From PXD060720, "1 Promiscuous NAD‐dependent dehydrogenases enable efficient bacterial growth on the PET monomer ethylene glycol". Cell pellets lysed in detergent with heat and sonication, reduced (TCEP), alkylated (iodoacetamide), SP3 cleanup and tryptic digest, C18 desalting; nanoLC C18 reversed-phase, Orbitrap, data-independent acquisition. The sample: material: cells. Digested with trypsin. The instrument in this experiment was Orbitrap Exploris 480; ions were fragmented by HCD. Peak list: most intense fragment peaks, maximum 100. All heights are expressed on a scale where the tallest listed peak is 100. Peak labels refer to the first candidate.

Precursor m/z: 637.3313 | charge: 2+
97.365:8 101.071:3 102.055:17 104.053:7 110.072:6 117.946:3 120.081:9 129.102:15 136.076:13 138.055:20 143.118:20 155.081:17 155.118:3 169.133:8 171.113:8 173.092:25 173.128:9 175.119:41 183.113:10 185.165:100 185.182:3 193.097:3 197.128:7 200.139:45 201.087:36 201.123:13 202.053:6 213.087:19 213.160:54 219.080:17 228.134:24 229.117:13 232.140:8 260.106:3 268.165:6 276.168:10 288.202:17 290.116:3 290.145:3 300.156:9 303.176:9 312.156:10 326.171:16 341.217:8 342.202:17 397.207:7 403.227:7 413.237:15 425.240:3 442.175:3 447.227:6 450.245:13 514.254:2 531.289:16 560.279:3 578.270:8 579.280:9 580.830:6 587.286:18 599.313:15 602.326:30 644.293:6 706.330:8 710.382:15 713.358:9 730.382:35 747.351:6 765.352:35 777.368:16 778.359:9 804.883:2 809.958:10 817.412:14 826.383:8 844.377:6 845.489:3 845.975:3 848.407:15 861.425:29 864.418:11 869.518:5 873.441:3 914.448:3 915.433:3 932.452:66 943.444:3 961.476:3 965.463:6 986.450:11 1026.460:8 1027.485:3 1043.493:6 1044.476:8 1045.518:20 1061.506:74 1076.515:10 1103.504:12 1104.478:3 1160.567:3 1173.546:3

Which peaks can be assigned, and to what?
ion	m/z
y1 +R	175.12
y2 +D	290.15
y3 +L	403.23
y4 +Q	531.29
y5 +A	602.33
y6 +Q	730.38
y7 +M	861.43
y8 +A	932.45
y9 +E	1061.51
y10 +V	1160.57
b2 +LV	213.16
b3 +E	342.20
b4 +A	413.24
y4-NH3	514.25
y6-NH3	713.36
y8-H2O	914.45
y8-NH3	915.43
y9-H2O	1043.49
y9-NH3	1044.48
a2	185.17
internal VEA	300.16
Imm-Q	101.07
Imm-E	102.06
Imm-M	104.05

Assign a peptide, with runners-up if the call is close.
LVEAMQAQLDR
Conf.: almost certain, 99%

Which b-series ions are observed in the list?
b2, b3 and b4.

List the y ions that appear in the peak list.
y1, y2, y3, y4, y5, y6, y7, y8, y9 and y10.